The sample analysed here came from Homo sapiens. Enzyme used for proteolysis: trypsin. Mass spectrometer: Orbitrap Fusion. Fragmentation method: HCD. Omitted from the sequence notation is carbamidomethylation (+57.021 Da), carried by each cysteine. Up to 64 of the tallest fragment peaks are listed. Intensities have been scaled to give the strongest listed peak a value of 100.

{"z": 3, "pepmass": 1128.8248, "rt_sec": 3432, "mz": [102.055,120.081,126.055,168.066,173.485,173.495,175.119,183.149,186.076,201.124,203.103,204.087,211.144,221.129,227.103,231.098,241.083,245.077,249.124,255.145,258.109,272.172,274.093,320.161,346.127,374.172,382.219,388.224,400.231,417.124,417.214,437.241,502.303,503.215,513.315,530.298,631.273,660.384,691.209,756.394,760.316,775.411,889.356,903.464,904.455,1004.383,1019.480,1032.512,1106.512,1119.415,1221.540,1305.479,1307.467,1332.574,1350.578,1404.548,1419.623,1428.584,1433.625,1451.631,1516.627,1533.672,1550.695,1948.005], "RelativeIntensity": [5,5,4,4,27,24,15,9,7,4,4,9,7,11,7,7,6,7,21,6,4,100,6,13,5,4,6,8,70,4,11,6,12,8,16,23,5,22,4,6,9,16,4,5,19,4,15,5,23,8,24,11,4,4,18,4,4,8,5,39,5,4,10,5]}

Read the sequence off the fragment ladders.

Precursor: m/z 1128.8248; charge: 3+; neutral mass: 3383.453 Da.

The y series is read from the C-terminus and starts from water plus a proton (19.018):
y1 175.119: +156.101 = R
y2 272.172: +97.053 = P
y3 400.231: +128.059 = Q
y4 513.315: +113.084 = L/I
y5 660.384: +147.069 = F
y6 775.411: +115.027 = D
y7 904.455: +129.044 = E
y8 1019.480: +115.025 = D
y9 1106.512: +87.032 = S
y10 1221.540: +115.028 = D
y11 1350.578: +129.038 = E
y12 1451.631: +101.053 = T
y13 1550.695: +99.064 = V
End of the y ladder to MH+: 1833.76 = a gap, not read here

b series, N-terminal residue first, counted from a proton (1.007):
b2 249.124: +248.117 = a gap that may be F + T (this step gives no order)
b3 320.161: +71.037 = A
b4 417.214: +97.053 = P
b5 530.298: +113.084 = L/I
b7 756.394: +226.096 = a gap that may be E + P (this step gives no order)
b8 903.464: +147.070 = F
b9 1032.512: +129.048 = E
b? 1533.672: +501.160 = a gap, not read here

The complement of y 1550.695 lies 301.10 from b 1533.672: a gap that may be D + W (this step gives no order)

Result: [248.117]APL[226.096]FE[501.160][301.10]VTEDSDEDFLQPR, incomplete where a mass is shown. L = Leu or Ile.

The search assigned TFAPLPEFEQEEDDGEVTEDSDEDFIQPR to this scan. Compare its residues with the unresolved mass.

248.117 Da is TF, whose residues add up to 248.116.
226.096 Da is PE, whose residues add up to 226.095.
501.160 Da is QEED, whose residues add up to 501.171.
301.10 Da is DGE, whose residues add up to 301.091.
Peptide mass: 3383.448 Da (calculated).

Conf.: firm, 99%
Peak labels:
102.055: immonium E
120.081: immonium F
175.119: y1
183.149: int(PL-CO)
201.124: int(VT)
203.103: int(TE-CO)
211.144: int(PL)
221.129: a2
227.103: int(PE)
231.098: int(TE)
245.077: int(ED)
249.124: b2
255.145: y2-NH3
258.109: int(EQ)
272.172: y2
320.161: b3
346.127: int(TED)
374.172: int(PEF)
382.219: y3-H2O
400.231: y3
417.124: int(EDDG)
417.214: b4
437.241: int(PLPE)
502.303: a5
503.215: int(PEFE)
513.315: y4
530.298: b5
631.273: int(PEFEQ)
660.384: y5
756.394: b7
760.316: int(PEFEQE)
775.411: y6
903.464: b8
904.455: y7
1019.480: y8
1032.512: b9
1106.512: y9
1221.540: y10
1332.574: y11-H2O
1350.578: y11
1433.625: y12-H2O
1451.631: y12
1533.672: b13
1550.695: y13